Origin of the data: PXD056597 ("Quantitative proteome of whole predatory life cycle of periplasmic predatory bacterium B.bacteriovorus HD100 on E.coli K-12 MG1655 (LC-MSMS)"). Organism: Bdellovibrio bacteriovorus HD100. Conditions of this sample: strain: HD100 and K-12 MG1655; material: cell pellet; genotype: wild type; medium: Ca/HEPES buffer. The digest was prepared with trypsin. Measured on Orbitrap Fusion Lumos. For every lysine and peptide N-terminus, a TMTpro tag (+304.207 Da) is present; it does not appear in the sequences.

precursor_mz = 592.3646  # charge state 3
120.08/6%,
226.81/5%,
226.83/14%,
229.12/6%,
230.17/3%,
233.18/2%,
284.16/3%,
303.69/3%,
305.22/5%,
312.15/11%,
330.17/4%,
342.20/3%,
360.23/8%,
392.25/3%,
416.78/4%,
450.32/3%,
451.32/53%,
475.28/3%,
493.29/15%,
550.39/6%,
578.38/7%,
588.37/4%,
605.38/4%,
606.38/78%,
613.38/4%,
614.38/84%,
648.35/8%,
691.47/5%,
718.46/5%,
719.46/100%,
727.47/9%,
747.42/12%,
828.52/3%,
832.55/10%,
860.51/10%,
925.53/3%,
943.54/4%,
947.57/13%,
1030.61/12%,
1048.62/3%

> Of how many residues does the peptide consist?
It contains 10 residues.

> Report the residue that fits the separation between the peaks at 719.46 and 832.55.
They sit 113.09 apart, and that matches leucine or isoleucine (L/I) (residue mass 113.08).

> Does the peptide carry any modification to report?
The answer is no.

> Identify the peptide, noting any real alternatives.
STLIIDTLYK, 99%

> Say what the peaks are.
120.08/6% ?,
226.81/5% ?,
226.83/14% ?,
229.12/6% internal ID,
230.17/3% ?,
233.18/2% ?,
284.16/3% ?,
303.69/3% ?,
305.22/5% intact tag,
312.15/11% internal IDT-H2O,
330.17/4% internal IDT,
342.20/3% internal IID,
360.23/8% ?,
392.25/3% b1,
416.78/4% ?,
450.32/3% ?,
451.32/53% y1,
475.28/3% b2-H2O,
493.29/15% b2,
550.39/6% ?,
578.38/7% a3,
588.37/4% b3-H2O,
605.38/4% ?,
606.38/78% b3,
613.38/4% ?,
614.38/84% y2,
648.35/8% ?,
691.47/5% a4,
718.46/5% ?,
719.46/100% b4,
727.47/9% y3,
747.42/12% ?,
828.52/3% y4,
832.55/10% b5,
860.51/10% ?,
925.53/3% y5-H2O,
943.54/4% y5,
947.57/13% b6,
1030.61/12% b7-H2O,
1048.62/3% b7

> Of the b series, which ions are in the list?
b1, b2, b3, b4, b5, b6 and b7.